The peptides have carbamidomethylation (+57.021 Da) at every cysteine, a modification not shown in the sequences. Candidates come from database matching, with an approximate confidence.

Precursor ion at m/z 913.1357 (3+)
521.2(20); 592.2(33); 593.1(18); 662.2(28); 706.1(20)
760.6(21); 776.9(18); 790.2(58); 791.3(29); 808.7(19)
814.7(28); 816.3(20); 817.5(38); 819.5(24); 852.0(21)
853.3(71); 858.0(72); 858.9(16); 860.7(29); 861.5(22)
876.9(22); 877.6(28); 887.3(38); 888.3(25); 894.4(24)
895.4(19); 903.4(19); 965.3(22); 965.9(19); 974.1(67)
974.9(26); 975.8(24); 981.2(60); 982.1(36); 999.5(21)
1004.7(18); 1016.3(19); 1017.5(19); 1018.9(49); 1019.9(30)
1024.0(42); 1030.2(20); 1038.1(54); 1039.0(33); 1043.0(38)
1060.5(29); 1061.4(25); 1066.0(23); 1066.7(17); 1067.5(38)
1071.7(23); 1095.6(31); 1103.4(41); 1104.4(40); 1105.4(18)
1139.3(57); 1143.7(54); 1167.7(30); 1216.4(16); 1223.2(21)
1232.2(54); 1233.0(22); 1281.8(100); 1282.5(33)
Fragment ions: {"1281.8": "b(23) 2+", "974.1": "b(17) 2+", "790.2": "y(7)", "1139.3": "b(20) 2+", "1232.2": "b(22) 2+", "1038.1": "b(18) 2+", "1103.4": "y(10)", "887.3": "b(7)", "817.5": "b(14) 2+", "1095.6": "b(19) 2+", "791.3": "y(7) 13C", "662.2": "y(6)", "888.3": "b(7) 13C", "852.0": "b(15)-H2O 2+", "1223.2": "b(22)-H2O 2+", "903.4": "y(8)", "1016.3": "y(9)", "1216.4": "y(11)"}
Rank 1: RNDFQLIGIQDGYLSLLQDSGEVR via the M+1 peak
Conf.: 90%
Mods: none
Molecular formula: C119H190N34O40
Calculated mass: 2735.3879 Da
Precursor neutral mass: 2736.385 Da (M+1 peak)
Residues the ladder does not order: R1-I7, G8-Y13, G21-E22

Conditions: The peptides result from digestion with trypsin. Spectra were acquired by CID fragmentation. Low-resolution MS/MS; allow 0.5 m/z on fragment masses.